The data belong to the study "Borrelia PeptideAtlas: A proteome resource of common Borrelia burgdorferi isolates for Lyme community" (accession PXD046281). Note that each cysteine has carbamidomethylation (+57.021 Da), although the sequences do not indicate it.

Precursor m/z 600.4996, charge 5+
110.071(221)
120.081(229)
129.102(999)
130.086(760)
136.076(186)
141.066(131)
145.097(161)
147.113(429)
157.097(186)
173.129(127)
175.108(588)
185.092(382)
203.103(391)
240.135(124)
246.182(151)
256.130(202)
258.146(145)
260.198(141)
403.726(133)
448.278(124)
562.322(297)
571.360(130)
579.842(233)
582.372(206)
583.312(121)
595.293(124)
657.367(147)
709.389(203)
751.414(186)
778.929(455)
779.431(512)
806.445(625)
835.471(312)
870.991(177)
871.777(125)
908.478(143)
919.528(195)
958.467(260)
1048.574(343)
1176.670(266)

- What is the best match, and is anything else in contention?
  TTANGEKFDM[Oxidation]M[Oxidation]ALTAAHKELPFNTTVK (0.99)

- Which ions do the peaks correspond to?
  110.071	imm H
120.081	imm F
129.102	y1-H2O
130.086	y1-NH3
147.113	y1
175.108	a2
185.092	b2-H2O
203.103	b2
240.135	int EK-H2O
246.182	y2
256.130	b3-H2O
258.146	int EK
403.726	y7++
448.278	y4
562.322	y5
657.367	y11++
709.389	y6
778.929	y14++
779.431	y14++ 13C
806.445	y7
835.471	y15++
870.991	y16++
919.528	y8
1048.574	y9
1176.670	y10

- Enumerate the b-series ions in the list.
  b2.

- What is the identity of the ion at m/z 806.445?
  Ion: y7. m/z: 806.445. Corresponds to the last 7 residues (PFNTTVK), charge 1+.